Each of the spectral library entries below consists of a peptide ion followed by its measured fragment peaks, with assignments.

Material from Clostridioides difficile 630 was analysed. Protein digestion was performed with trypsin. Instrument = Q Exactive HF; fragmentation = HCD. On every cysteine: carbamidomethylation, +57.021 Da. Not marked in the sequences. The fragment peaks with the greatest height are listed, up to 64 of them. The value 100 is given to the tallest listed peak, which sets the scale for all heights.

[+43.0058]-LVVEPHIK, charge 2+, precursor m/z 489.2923
102.06	3	imm. E
110.07	6	imm. H
120.08	10	?
129.10	100	a1
129.11	2	?
130.09	6	y1-17
136.08	6	?
141.07	2	?
143.12	5	?
147.11	13	y1
157.10	75	b1
166.06	5	?
171.15	6	internal VV-28
175.12	7	?
185.17	39	?
185.18	2	?
197.13	2	?
199.14	2	internal VV
201.12	12	internal VE-28
207.12	7	internal PH-28
211.14	7	?
213.16	12	?
215.14	3	?
223.16	6	internal HI-28
228.17	2	a2
229.12	12	internal VE
235.12	41	internal PH
251.15	12	internal HI
256.03	3	?
256.17	30	b2
260.20	17	y2
305.96	2	?
306.00	6	?
321.16	2	?
326.18	2	?
343.21	10	?
346.15	5	internal EPH-18
348.20	14	internal PHI
355.23	3	b3
361.71	2	y6^2+
364.16	5	internal EPH
366.22	2	?
397.26	18	y3
419.00	6	?
431.24	2	?
435.24	2	?
459.24	2	?
463.23	14	internal VEPH
476.30	2	y4-18
494.31	98	y4
548.32	6	?
562.30	7	?
576.31	12	?
605.34	17	y5-18
610.32	2	?
623.35	18	y5
647.39	2	?
675.39	3	?
722.31	2	?
722.42	80	y6
722.56	2	?
729.39	2	?
821.49	30	y7
955.52	2	?
ID confidence: 90%

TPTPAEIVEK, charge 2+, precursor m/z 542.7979
101.07	4	?
102.06	4	imm. E
104.05	4	?
110.07	7	?
120.08	24	?
129.10	39	y1-18
130.09	11	y1-17
136.08	34	?
141.10	3	internal PA-28
142.12	8	?
143.12	2	?
147.11	19	y1
152.11	3	?
153.10	9	?
155.08	3	?
165.06	12	?
165.07	3	?
169.10	3	internal PA
171.11	55	a2
181.10	4	b2-18
182.08	20	?
187.14	13	?
197.13	3	?
199.11	57	b2
201.12	7	?
215.14	9	?
238.12	7	?
240.14	3	?
242.19	4	?
252.14	2	internal TPA-18
256.13	3	?
258.14	11	y2-18
270.14	3	internal TPA
276.16	7	y2
282.15	4	b3-18
283.13	9	?
298.14	19	internal PAE
300.16	13	b3
305.99	4	?
375.22	14	y3
383.23	3	?
393.22	38	y7^2+
399.19	4	internal TPAE
411.23	25	internal PAEI
434.74	11	y8-18^2+
443.74	5	y8^2+
444.25	7	?
488.31	10	y4
492.27	7	y9^2+
510.29	10	internal PAEIV
512.28	8	?
583.34	3	?
617.35	10	y5
639.34	9	internal PAEIVE
646.31	3	?
671.37	3	y6-17
688.38	22	y6
785.44	100	y7
802.41	4	?
842.46	4	?
870.40	3	?
886.49	23	y8
896.47	3	?
983.54	3	y9
ID confidence: 99%